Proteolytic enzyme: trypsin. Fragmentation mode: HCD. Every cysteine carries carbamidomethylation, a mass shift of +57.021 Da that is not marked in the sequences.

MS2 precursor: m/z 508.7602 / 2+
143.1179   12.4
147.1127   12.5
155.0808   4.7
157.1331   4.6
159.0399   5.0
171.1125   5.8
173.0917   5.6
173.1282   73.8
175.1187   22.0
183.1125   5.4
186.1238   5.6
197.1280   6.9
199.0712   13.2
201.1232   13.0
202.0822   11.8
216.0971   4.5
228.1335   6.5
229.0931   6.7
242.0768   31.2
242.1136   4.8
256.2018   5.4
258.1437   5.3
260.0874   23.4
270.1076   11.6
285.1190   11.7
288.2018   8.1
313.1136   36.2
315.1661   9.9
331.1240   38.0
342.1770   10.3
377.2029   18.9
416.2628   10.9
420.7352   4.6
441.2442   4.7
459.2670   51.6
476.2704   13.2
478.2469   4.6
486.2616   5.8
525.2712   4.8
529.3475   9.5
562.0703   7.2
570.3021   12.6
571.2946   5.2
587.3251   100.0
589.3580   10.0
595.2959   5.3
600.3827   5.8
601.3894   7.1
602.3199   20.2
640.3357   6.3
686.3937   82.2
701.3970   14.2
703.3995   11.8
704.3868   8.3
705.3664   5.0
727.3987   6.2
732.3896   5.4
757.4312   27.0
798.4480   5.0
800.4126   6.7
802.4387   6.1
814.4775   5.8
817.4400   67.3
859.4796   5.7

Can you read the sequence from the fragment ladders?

Precursor m/z 508.7602 at 2+ works out to 1015.506 Da neutral mass.

y ions read from the C-terminal end; the starting point is water plus a proton (19.018):
y1 175.1187: +156.1009 = R
y2 288.2018: +113.0831 = L/I
y4 459.2670: +171.0652 = possibly G + N
y5 587.3251: +128.0581 = Q
y6 686.3937: +99.0686 = V
y7 757.4312: +71.0375 = A
Last y ion to MH+: 259.08 = possibly C(+57.02) + V, or M + Q

b ions read from the N-terminal end; the starting point is a proton (1.007):
b1 159.0399: +158.0326 = D with the terminal +43.01
b2 260.0874: +101.0475 = T
b3 331.1240: +71.0366 = A

Partial sequence: (carb)-DTAVQ{171.0652}LR. L is written for L/I.

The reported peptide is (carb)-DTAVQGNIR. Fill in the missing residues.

GN weighs 171.064, for the gap of 171.0652.
Total: 1015.505 Da calculated, 1015.506 Da from the precursor.

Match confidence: very high, 99%
Assignments: 587.3251 y5 | 686.3937 y6 | 459.2670 y4 | 331.1240 b3 | 313.1136 b3-18 | 242.0768 b2-18 | 757.4312 y7 | 260.0874 b2 | 175.1187 y1 | 570.3021 y5-17 | 143.1179 internal-AV-28 | 288.2018 y2 | 228.1335 internal-VQ | 171.1125 internal-AV | 173.0917 internal-TA | 159.0399 b1 | 155.0808 internal-TA-18 | 420.7352 y8-18^2